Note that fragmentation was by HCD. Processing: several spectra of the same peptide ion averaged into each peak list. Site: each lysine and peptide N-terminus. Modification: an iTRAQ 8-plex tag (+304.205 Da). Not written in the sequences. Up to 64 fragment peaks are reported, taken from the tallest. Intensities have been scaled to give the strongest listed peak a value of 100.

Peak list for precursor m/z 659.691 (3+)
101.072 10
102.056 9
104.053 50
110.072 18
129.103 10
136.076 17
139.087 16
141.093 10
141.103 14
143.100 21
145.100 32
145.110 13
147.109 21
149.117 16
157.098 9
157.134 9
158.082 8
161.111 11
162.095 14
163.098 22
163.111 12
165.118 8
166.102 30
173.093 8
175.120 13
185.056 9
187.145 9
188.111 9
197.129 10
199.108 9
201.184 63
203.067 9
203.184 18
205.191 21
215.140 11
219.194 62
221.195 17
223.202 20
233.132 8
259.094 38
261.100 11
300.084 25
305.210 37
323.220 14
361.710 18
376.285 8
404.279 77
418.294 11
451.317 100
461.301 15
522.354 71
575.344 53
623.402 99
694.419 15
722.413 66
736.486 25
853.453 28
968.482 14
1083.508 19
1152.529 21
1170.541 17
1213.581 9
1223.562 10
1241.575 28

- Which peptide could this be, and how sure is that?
  VGNFMDDSAITAK
Confidence: 99%

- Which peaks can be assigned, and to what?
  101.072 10 unassigned
102.056 9 unassigned
104.053 50 M immonium
110.072 18 unassigned
129.103 10 unassigned
136.076 17 unassigned
139.087 16 unassigned
141.093 10 unassigned
141.103 14 unassigned
143.100 21 unassigned
145.100 32 int TA-CO
145.110 13 unassigned
147.109 21 unassigned
149.117 16 unassigned
157.098 9 unassigned
157.134 9 unassigned
158.082 8 unassigned
161.111 11 unassigned
162.095 14 unassigned
163.098 22 unassigned
163.111 12 unassigned
165.118 8 unassigned
166.102 30 unassigned
173.093 8 int TA
175.120 13 unassigned
185.056 9 int DS-H2O
187.145 9 int IT-CO
188.111 9 unassigned
197.129 10 int IT-H2O
199.108 9 unassigned
201.184 63 unassigned
203.067 9 int DS
203.184 18 unassigned
205.191 21 unassigned
215.140 11 int IT
219.194 62 unassigned
221.195 17 unassigned
223.202 20 unassigned
233.132 8 unassigned
259.094 38 unassigned
261.100 11 unassigned
300.084 25 unassigned
305.210 37 whole tag
323.220 14 unassigned
361.710 18 unassigned
376.285 8 a1
404.279 77 b1
418.294 11 unassigned
451.317 100 y1
461.301 15 b2
522.354 71 y2
575.344 53 b3
623.402 99 y3
694.419 15 a4
722.413 66 b4
736.486 25 y4
853.453 28 b5
968.482 14 b6
1083.508 19 b7
1152.529 21 b8-H2O
1170.541 17 b8
1213.581 9 a9
1223.562 10 b9-H2O
1241.575 28 b9

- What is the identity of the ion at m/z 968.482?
  m/z 968.482 corresponds to b6, i.e. the first 6 residues (VGNFMD), charge 1+.